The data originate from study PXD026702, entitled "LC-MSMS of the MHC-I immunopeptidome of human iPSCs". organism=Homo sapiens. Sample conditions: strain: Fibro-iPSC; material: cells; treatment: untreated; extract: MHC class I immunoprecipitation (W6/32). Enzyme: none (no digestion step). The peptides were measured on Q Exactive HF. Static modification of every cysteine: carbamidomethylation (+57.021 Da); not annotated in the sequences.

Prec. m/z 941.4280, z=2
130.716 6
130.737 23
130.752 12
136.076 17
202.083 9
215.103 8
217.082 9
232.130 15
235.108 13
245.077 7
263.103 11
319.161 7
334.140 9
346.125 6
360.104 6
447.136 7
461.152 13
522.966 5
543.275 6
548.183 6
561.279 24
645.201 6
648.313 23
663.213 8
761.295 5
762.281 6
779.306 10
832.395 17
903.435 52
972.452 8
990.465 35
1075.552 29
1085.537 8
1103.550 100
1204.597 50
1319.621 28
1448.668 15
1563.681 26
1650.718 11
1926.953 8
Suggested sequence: DFAARSPSASITDEDSNV, 99%
Modified residues: none; Formula: C77H120N22O33; Calculated monoisotopic mass: 1880.8388 Da; Intensity explained: 85%; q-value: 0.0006; Source protein: Liprin-beta-1 (PPFIBP1, Q86W92); Location: 994-1011; Observed mass: 1880.841 Da
Ions assigned:
  202.083 int SN
  215.103 y2-NH3
  217.082 int TD
  232.130 y2
  235.108 a2
  245.077 int DE
  263.103 b2
  319.161 y3
  334.140 b3
  346.125 int TDE
  360.104 int DED
  447.136 int DEDS
  461.152 int TDED
  561.279 b5
  648.313 b6
  761.295 y7-H2O
  762.281 y7-NH3
  779.306 y7
  832.395 b8
  903.435 b9
  972.452 b10-H2O
  990.465 b10
  1075.552 a11
  1085.537 b11-H2O
  1103.550 b11
  1204.597 b12
  1319.621 b13
  1448.668 b14
  1563.681 b15
  1650.718 b16